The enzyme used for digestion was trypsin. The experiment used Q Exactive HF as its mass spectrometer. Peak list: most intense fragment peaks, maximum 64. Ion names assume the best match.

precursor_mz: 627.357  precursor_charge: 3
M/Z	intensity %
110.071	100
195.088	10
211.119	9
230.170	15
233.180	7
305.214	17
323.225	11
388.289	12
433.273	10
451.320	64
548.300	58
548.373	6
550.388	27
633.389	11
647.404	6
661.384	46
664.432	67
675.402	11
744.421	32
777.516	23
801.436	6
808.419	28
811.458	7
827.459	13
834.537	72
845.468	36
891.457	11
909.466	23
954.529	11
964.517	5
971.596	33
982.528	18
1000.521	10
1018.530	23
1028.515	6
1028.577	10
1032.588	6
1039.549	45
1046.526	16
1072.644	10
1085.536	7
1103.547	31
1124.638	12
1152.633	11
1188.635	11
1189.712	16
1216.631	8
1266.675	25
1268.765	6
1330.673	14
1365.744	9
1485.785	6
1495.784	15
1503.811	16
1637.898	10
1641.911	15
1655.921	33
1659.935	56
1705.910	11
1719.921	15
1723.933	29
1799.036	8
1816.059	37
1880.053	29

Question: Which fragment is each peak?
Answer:
m/z 110.071: immonium H
m/z 195.088: int HG
m/z 305.214: whole tag
m/z 433.273: b1
m/z 451.320: y1
m/z 548.300: b2
m/z 550.388: y2
m/z 633.389: a3
m/z 647.404: y3-NH3
m/z 661.384: b3
m/z 664.432: y3
m/z 744.421: b4-CH4SO
m/z 777.516: y4
m/z 808.419: b4
m/z 834.537: y5
m/z 845.468: b5-CH4SO
m/z 891.457: b5-H2O
m/z 909.466: b5
m/z 971.596: y6
m/z 982.528: b6-CH4SO
m/z 1018.530: a6
m/z 1028.515: b6-H2O
m/z 1039.549: b7-CH4SO
m/z 1046.526: b6
m/z 1072.644: y7
m/z 1085.536: b7-H2O
m/z 1103.547: b7
m/z 1152.633: b8-CH4SO
m/z 1188.635: a8
m/z 1216.631: b8
m/z 1266.675: b9-CH4SO
m/z 1268.765: y9-CH4SO
m/z 1330.673: b9
m/z 1365.744: b10-CH4SO
m/z 1880.053: precursor

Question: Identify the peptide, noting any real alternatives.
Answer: [+304.2071]-QDLM[+15.9949]THGINVK[+304.2071]
Estimated probability: 99%

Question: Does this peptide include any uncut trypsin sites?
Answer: Zero missed sites.

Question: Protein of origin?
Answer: cysteine--tRNA ligase (Cars2, A0A8I5ZXZ9), residues 590 to 600 (not unique: other genes encoding it, 1).